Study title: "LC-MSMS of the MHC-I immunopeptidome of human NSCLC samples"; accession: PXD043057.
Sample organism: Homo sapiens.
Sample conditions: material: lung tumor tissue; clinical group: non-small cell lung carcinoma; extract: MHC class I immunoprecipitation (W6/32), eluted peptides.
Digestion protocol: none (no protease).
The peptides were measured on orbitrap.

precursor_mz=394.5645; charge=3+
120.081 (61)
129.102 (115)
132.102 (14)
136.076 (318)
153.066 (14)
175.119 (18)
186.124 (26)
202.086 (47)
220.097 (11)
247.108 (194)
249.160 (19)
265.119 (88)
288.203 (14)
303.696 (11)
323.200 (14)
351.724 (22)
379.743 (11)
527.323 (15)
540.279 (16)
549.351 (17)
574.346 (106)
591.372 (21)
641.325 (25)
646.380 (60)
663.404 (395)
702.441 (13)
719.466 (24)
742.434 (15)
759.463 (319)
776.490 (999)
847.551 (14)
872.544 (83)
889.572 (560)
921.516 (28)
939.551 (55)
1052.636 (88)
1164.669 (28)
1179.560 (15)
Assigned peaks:
132.10  y1 +L
288.20  y2 +R
591.37  y4 +FR
719.47  y5 +K
776.49  y6 +G
889.57  y7 +L
1052.64  y8 +Y
574.35  y4-NH3
702.44  y5-NH3
351.72  y5-NH3²⁺
759.46  y6-NH3
872.54  y7-NH3
265.12  a2
186.12  int GK
120.08  imm F
136.08  imm Y
Candidate: EYLGKFRRL
Match probability: 0.99
Monoisotopic mass: 1180.6717 Da; Error: -0.0 ppm; Protein match: La-related protein 1 (LARP1, Q6PKG0); Organism: Homo sapiens; Observed mass: 1180.672 Da